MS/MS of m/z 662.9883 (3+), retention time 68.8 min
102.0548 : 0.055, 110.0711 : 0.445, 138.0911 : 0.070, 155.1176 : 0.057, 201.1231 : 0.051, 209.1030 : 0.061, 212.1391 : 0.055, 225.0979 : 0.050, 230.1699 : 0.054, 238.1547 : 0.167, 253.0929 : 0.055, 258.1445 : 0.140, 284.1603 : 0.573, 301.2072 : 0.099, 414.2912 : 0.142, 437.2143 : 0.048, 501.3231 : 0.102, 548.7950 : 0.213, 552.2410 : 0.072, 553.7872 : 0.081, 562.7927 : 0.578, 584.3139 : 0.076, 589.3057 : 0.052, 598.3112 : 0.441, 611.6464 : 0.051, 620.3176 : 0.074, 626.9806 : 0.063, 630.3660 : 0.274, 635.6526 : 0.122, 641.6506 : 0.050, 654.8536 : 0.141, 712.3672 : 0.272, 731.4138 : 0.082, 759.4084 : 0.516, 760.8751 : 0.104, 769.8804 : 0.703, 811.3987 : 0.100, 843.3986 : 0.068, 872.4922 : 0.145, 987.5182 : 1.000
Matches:
1. (tmt)-AISEELDHALN(-nh3)DM(ox)TSI: likely, 70%
Precursor neutral mass: 1985.943 Da
Marked peaks:
301.21 b1
414.29 b2
501.32 b3
630.37 b4
759.41 b5
872.49 b6
987.52 b7
562.79 b8++
598.31 b9++
654.85 b10++
760.88 b12++
201.12 y2-H2O
553.79 b8-H2O++
589.31 b9-H2O++
731.41 a5
209.10 internal HA
225.10 internal DH-CO
253.09 internal DH
437.21 internal LDHA
102.05 immonium E
110.07 immonium H
230.17 tag ion

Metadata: Sample organism: Mus musculus. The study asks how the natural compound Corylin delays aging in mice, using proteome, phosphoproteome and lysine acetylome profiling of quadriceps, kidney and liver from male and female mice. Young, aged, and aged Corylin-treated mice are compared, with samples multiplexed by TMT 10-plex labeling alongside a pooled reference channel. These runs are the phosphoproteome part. Sample details: strain: C57BL/6J; material: quadriceps muscle; extract: TiO2 phosphopeptide enrichment (acetyl-lysine flow-through); sex: female; mixed groups: young, aged, aged + Corylin, pooled reference. The proteins underwent trypsin digestion. The instrument in this experiment was Orbitrap Fusion Lumos.